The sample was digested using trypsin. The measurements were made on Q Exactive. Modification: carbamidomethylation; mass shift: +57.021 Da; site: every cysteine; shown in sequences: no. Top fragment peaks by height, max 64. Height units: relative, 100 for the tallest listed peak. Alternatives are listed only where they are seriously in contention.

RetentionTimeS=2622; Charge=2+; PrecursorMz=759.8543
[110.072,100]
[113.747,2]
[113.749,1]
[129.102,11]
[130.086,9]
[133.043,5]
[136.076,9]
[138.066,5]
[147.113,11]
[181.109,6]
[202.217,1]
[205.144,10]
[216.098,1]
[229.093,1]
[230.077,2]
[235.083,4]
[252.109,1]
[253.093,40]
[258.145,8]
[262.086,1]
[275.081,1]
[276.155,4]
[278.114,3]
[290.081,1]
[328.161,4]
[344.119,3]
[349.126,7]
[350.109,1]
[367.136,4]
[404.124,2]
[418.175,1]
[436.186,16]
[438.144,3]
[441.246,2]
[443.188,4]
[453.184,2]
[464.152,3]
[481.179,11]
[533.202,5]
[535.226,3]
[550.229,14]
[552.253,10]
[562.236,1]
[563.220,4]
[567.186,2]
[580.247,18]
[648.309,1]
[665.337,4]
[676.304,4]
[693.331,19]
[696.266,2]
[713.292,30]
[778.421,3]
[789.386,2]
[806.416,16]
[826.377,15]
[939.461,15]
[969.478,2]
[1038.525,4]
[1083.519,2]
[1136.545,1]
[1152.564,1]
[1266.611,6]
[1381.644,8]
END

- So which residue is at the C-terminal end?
  K, lysine.

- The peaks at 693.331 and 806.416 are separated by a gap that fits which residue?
  A difference of 113.085 is observed; it matches leucine or isoleucine (L/I), residue mass 113.084.

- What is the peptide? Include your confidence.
  HDNNVLIYNCEK
Probability: 0.99
Lower-ranked matches: nothing close

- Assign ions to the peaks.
  110.072 [H immonium], 129.102 [y1-H2O], 130.086 [y1-NH3], 133.043 [C(cam) immonium], 136.076 [Y immonium], 147.113 [y1], 229.093 [int NN], 230.077 [int DN], 235.083 [b2-H2O], 253.093 [b2], 258.145 [y2-H2O], 262.086 [int CE-CO], 275.081 [int NC], 276.155 [y2], 278.114 [int YN], 290.081 [int CE], 328.161 [int NNV], 344.119 [int DNN], 349.126 [b3-H2O], 350.109 [b3-NH3], 367.136 [b3], 404.124 [int NCE], 418.175 [y3-H2O], 436.186 [y3], 438.144 [int YNC], 441.246 [int NNVL], 443.188 [int DNNV], 453.184 [a4], 464.152 [b4-NH3], 481.179 [b4], 533.202 [y4-NH3], 550.229 [y4], 552.253 [a5], 562.236 [b5-H2O], 563.220 [b5-NH3], 567.186 [int YNCE], 580.247 [b5], 665.337 [a6], 676.304 [b6-NH3], 693.331 [b6], 696.266 [y5-NH3], 713.292 [y5], 778.421 [a7], 789.386 [b7-NH3], 806.416 [b7], 826.377 [y6], 939.461 [y7], 969.478 [b8], 1038.525 [y8], 1083.519 [b9], 1152.564 [y9], 1266.611 [y10], 1381.644 [y11]

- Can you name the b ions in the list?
  b2, b3, b4, b5, b6, b7, b8 and b9.

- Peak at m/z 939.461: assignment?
  The peak at m/z 939.461 is assigned to y7, which represents the last 7 residues (LIYNCEK), charge 1+.

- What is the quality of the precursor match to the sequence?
  The deviation from the calculated m/z of 759.8539 is +0.5 ppm.